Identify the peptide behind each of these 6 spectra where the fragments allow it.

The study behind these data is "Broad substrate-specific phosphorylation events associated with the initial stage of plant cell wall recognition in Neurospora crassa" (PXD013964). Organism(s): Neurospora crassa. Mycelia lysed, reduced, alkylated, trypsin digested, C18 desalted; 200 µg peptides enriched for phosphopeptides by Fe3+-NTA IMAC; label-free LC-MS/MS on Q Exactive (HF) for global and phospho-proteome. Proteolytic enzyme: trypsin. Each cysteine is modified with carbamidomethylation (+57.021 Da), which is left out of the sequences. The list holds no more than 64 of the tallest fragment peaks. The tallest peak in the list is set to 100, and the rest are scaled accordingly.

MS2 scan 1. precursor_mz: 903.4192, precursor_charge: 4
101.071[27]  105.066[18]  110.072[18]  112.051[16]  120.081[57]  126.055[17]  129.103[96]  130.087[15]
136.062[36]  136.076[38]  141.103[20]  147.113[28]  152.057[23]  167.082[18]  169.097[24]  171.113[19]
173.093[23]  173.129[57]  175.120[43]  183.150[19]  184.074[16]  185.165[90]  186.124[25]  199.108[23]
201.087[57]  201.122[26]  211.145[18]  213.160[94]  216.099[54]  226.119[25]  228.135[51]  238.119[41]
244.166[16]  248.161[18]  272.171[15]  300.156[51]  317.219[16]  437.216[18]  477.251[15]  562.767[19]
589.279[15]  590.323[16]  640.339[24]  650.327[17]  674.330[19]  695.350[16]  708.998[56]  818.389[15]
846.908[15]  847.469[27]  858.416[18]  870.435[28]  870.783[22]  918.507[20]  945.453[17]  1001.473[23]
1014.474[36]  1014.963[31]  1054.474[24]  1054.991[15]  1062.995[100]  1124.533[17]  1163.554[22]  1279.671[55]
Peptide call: AEVITS(ph)PPQNPASLPPSELQSFDSACRPSYQR picked at isotope +1, probability 0.35; alternatively AEVIT(ph)SPPQN(deam)PASLPPSELQSFDSACRPSYQR, probability 0.10; alternatively AEVITSPPQNPAS(ph)LPPSELQSFDSACRPSYQR picked at isotope +1, probability 0.05; alternatively AEVIT(ph)SPPQNPASLPPSELQSFDSACRPSYQR picked at isotope +1, probability 0.05
Fragment assignments, assuming the first:
175.12: y1
650.33: y5
1124.53: y9
562.77: y9++
1014.47: y17++
1063.00: y18++
709.00: y18+++
201.09: b2
300.16: b3
1054.47: y18-NH3++
173.09: a2
437.22: internal-PPQN
101.07: Imm-Q
120.08: Imm-F
136.08: Imm-Y

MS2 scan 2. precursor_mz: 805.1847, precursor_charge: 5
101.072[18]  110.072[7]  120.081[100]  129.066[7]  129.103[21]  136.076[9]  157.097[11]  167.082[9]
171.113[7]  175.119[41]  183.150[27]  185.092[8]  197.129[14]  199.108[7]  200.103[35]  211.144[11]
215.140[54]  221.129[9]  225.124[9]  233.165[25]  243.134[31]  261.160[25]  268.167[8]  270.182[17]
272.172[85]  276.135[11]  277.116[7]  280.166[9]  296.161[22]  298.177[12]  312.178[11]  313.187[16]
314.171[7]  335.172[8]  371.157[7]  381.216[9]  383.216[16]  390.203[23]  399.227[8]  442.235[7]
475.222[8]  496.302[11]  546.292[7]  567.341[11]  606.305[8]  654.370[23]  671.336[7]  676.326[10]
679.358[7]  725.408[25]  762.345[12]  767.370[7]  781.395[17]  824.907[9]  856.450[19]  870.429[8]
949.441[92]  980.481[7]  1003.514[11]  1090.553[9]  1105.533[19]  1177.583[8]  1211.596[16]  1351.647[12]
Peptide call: EIAQPTGDKTAAQFSVS(ph)PSTFQSPISSSSFMASALAHR picked at isotope +2, probability 0.40; alternatively EIAQPTGDKT(ph)AAQFSVSPSTFQSPISSSSFMASALAHR picked at isotope +2, probability 0.15; alternatively EIAQPTGDKTAAQFS(ph)VSPSTFQSPISSSSFMASALAHR picked at isotope +2, probability 0.10; alternatively EIAQPT(ph)GDKTAAQFSVSPSTFQSPISSSSFMASALAHR picked at isotope +2, probability 0.10
The peaks do not settle the modification site.
Fragment assignments, assuming the first:
175.12: y1
312.18: y2
383.22: y3
496.30: y4
567.34: y5
654.37: y6
725.41: y7
856.45: y8
1003.51: y9
335.17: y9+++
1090.55: y10
1177.58: y11
1351.65: y13
676.33: y13++
781.40: y15++
824.91: y16++
243.13: b2
314.17: b3
442.24: b4
225.12: b2-H2O
296.16: b3-H2O
215.14: a2
157.10: internal-PS-CO
167.08: internal-PS-H2O
171.11: internal-PT-CO
183.15: internal-PI-CO
185.09: internal-PS
199.11: internal-PT
200.10: internal-AQ
211.14: internal-PI
276.14: internal-QF
280.17: internal-SPI-H2O
298.18: internal-SPI
313.19: internal-IAQ
371.16: internal-PTGD
101.07: Imm-Q
110.07: Imm-H
120.08: Imm-F

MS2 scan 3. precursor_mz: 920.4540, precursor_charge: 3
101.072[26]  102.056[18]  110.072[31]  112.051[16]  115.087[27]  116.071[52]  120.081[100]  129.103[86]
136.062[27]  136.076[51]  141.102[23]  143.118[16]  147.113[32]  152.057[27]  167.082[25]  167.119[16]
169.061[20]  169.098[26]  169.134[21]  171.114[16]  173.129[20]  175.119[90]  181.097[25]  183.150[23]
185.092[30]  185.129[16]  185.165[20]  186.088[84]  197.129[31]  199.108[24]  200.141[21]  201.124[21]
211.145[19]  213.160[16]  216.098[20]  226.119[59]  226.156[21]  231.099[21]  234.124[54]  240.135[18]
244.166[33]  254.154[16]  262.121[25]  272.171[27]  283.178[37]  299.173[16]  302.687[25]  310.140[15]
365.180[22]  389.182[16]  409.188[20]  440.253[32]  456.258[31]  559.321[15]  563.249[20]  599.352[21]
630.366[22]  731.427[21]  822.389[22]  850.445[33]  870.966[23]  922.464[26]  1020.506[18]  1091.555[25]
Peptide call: ANIPTLQPQYTGVSVAS(ph)TGYASSPIR picked at isotope +1, probability 0.35; alternatively ANIPTLQPQYTGVSVAST(ph)GYASSPIR picked at isotope +1, probability 0.10
The peaks do not settle the modification site.
Fragment assignments, assuming the first:
175.12: y1
559.32: y5
630.37: y6
850.45: y8
186.09: b2
299.17: b3
1020.51: y10-H3PO4
1091.56: y11-H3PO4
169.06: b2-NH3
389.18: internal-PQY
440.25: internal-PTLQ
101.07: Imm-Q
136.08: Imm-Y

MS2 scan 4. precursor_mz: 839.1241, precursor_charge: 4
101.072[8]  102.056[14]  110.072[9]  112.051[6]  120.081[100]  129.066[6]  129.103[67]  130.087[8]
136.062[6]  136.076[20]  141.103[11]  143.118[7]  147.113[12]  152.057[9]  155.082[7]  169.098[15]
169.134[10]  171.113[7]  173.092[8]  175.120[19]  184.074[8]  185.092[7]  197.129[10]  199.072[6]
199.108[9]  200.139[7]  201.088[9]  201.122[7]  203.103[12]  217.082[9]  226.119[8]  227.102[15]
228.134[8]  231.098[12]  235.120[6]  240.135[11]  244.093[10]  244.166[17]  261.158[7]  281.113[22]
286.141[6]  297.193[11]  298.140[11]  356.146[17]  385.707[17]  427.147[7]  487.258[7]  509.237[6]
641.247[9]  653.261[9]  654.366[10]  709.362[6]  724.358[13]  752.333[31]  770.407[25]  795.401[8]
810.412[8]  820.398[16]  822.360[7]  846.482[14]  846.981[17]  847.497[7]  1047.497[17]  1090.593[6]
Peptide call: TEPHSGNVS(ph)EAGDLASTTDVASVGAADDDKEVK picked at isotope +1, probability 0.20; alternatively TEPHSGNVSEAGDLASTTDVAS(ph)VGAADDDKEVK picked at isotope +1, probability 0.10; alternatively TEPHSGNVSEAGDLAS(ph)TTDVASVGAADDDKEVK picked at isotope +1, probability 0.10; alternatively TEPHS(ph)GNVSEAGDLASTTDVASVGAADDDKEVK picked at isotope +1, probability 0.05
The peaks do not settle the modification site.
Fragment assignments, assuming the first:
147.11: y1
1047.50: y10
231.10: b2
822.36: b8
129.10: y1-H2O
130.09: y1-NH3
203.10: a2
102.06: Imm-E
110.07: Imm-H

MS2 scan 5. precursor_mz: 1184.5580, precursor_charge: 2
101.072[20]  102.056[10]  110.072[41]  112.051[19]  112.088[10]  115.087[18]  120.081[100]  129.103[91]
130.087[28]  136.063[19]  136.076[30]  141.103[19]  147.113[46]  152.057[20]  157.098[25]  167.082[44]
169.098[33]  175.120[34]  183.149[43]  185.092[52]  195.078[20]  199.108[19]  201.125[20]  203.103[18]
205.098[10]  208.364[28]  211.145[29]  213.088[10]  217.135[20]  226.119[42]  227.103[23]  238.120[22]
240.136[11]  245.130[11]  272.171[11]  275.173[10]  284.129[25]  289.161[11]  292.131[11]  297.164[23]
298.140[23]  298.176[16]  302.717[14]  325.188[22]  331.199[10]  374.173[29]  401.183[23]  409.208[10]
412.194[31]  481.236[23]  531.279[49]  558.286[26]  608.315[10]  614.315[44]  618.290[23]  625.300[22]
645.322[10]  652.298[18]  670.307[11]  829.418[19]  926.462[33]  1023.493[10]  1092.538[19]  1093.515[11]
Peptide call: TTGNPFETTLIGHSAKT(ph)PSAEK picked at isotope +1, probability 0.60
Fragment assignments:
147.11: y1
531.28: y5
203.10: b2
618.29: b6
129.10: y1-H2O
130.09: y1-NH3
614.32: y6-H3PO4
185.09: b2-H2O
374.17: internal-PFE
102.06: Imm-E
110.07: Imm-H
120.08: Imm-F

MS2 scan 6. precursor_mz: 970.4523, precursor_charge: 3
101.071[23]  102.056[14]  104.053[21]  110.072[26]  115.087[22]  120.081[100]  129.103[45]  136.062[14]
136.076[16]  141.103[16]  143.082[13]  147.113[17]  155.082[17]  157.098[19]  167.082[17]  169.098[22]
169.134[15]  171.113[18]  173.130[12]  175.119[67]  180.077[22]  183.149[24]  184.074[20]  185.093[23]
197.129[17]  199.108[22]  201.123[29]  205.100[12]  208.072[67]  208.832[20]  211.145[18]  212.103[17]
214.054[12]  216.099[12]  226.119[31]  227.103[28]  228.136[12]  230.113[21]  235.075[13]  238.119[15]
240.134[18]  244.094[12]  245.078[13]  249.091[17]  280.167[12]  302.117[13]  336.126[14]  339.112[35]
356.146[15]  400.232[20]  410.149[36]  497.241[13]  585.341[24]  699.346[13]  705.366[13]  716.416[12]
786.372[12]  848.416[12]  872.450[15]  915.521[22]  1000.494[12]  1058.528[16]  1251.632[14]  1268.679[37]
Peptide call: unassigned